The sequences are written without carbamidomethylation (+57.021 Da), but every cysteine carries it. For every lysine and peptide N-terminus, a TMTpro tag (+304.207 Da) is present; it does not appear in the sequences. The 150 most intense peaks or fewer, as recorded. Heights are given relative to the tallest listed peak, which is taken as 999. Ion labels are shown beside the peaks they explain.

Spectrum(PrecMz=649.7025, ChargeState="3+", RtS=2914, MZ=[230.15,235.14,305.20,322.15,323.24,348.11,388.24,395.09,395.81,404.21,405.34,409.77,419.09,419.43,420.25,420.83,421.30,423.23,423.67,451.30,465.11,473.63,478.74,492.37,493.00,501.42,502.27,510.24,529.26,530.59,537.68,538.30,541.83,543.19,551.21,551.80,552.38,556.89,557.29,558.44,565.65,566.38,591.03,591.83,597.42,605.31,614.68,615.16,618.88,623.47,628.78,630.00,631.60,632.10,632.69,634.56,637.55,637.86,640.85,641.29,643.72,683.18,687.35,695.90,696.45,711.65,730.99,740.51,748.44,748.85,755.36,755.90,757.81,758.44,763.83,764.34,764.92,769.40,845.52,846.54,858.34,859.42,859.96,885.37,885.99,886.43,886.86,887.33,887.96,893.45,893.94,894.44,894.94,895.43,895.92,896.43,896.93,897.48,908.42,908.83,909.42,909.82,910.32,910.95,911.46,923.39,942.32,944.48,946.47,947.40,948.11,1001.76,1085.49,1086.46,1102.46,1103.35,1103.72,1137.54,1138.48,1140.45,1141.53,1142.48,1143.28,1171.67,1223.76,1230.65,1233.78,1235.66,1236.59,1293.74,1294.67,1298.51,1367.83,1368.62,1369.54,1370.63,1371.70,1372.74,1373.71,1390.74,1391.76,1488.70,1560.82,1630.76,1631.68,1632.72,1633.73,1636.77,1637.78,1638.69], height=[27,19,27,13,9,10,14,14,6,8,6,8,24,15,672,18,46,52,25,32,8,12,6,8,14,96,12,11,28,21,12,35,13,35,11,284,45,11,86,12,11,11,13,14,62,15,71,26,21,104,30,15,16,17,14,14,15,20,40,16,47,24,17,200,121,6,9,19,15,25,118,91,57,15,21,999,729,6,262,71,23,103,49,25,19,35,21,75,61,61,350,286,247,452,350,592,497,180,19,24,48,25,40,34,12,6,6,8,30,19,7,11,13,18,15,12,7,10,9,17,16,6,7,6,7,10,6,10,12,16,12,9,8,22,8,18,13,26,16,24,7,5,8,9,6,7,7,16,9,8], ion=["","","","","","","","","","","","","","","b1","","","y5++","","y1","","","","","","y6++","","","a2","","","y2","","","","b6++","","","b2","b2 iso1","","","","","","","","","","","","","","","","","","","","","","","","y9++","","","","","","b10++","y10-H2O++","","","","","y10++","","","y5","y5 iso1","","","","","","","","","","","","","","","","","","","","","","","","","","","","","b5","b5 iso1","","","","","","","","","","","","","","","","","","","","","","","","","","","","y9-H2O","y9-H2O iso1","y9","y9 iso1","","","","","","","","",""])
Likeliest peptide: DHPYERPPLSK 99%
PTMs: only the fixed ones | Error: -0.7 ppm | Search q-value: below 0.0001

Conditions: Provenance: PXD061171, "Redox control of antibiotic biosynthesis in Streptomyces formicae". The material is from Streptomyces formicae. Experimental condition: material: whole-cell biomass; medium: SFM agar; time: 5 days growth. The protease here was trypsin. Acquired on Orbitrap Eclipse with CID. The fragment scans are low resolution (about ±0.5 m/z).